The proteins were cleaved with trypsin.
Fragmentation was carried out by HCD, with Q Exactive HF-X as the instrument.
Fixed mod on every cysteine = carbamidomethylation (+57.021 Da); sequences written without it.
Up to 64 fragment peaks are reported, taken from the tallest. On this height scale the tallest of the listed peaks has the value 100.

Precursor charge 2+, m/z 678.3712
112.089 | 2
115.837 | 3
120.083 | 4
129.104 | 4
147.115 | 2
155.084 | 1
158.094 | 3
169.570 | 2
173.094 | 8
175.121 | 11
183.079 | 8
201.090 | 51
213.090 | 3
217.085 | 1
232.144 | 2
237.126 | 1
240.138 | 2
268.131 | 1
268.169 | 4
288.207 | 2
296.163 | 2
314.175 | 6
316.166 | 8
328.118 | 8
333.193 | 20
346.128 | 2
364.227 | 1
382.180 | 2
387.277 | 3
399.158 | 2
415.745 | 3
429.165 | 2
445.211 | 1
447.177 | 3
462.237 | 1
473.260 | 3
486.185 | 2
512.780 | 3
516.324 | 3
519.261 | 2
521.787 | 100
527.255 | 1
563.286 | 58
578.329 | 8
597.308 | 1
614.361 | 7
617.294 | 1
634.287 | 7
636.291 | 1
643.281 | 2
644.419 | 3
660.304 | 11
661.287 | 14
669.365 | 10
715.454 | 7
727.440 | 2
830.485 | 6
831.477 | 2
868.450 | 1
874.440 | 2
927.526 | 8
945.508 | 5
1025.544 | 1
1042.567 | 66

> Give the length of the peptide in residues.
Length: 12 residues.

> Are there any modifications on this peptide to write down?
No modification to report.

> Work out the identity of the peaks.
R-NH3 immonium at 112.09; y1-NH3+ at 158.09; a2+ at 173.09; y1+ at 175.12; b2-H2O+ at 183.08; b2+ at 201.09; internal-PD at 213.09; y2+ at 288.21; b3-H2O+ at 296.16; b3+ at 314.18; internal-PDD at 328.12; y3+ at 387.28; internal-PDDA at 399.16; y7++ at 415.75; y8++ at 473.26; y9-H2O++ at 512.78; y4+ at 516.32; y9++ at 521.79; internal-PDDAK at 527.26; y10++ at 578.33; y5+ at 644.42; precursor-H2O++ at 669.37; y6+ at 715.45; y7+ at 830.49; y8+ at 945.51; y9-NH3+ at 1025.54; y9+ at 1042.57

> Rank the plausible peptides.
EAIPDDAKEVLR
Match probability: 99%
Other possibilities: none found